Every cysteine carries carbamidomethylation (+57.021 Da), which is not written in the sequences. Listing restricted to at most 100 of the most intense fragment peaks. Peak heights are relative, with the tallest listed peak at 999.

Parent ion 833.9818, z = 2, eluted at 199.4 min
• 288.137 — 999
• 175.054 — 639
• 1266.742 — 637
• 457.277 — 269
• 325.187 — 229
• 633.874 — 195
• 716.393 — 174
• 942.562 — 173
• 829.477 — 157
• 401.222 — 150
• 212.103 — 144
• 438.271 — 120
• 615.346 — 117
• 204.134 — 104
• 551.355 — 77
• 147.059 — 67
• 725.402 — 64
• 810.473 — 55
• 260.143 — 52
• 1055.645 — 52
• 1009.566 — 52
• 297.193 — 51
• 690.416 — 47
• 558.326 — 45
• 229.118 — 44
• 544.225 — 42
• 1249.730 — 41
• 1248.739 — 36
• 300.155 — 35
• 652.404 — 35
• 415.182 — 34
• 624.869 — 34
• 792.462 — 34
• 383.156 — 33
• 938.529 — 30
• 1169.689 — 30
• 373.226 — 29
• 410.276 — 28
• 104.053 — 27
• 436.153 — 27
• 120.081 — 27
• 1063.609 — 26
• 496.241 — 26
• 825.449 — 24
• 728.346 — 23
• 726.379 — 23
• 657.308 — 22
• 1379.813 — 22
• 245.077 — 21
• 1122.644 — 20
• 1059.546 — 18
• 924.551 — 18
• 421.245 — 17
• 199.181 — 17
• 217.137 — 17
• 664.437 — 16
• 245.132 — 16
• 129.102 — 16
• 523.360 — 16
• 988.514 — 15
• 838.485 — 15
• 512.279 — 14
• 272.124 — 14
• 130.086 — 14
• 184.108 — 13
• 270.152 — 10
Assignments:
m/z 204.134: y2
m/z 457.277: y5
m/z 558.326: y6
m/z 615.346: y7
m/z 716.393: y8
m/z 829.477: y9
m/z 942.562: y10
m/z 1055.645: y11
m/z 1169.689: y12
m/z 1266.742: y13
m/z 633.874: y13^2+
m/z 1379.813: y14
m/z 690.416: y14^2+
m/z 175.054: b1
m/z 288.137: b2
m/z 401.222: b3
m/z 725.402: b6
m/z 838.485: b7
m/z 129.102: y1-H2O
m/z 130.086: y1-NH3
m/z 924.551: y10-H2O
m/z 1248.739: y13-H2O
m/z 624.869: y13-H2O^2+
m/z 147.059: a1
m/z 260.143: a2
m/z 373.226: a3
m/z 184.108: internal-PN-CO
m/z 212.103: internal-PN
m/z 325.187: internal-LPN
m/z 438.271: internal-LLPN
m/z 551.355: internal-PNILL
m/z 652.404: internal-PNILLT
m/z 104.053: imm M
Peptide call: [Carbamyl]-MLLPNILLTGTPGVGK
Conf.: almost certain
Chemical formula: C75H131N19O21S
Monoisotopic mass: 1665.9488 Da
Error: +0.2 ppm
Intensity explained: 84%
Bonds covered: 12 of 15
Protein's organism: Homo sapiens
Observed mass: 1665.949 Da

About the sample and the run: The origin of the sample is Homo sapiens. Sample details: material: cells; strain: 143B.TK- and its rho0 derivative (mixed); method: SILAC labelling, Q Exactive; silac mix: rho0 cells versus parental 143B.TK- cells. The protease used was trypsin. Fragmentation technique: HCD.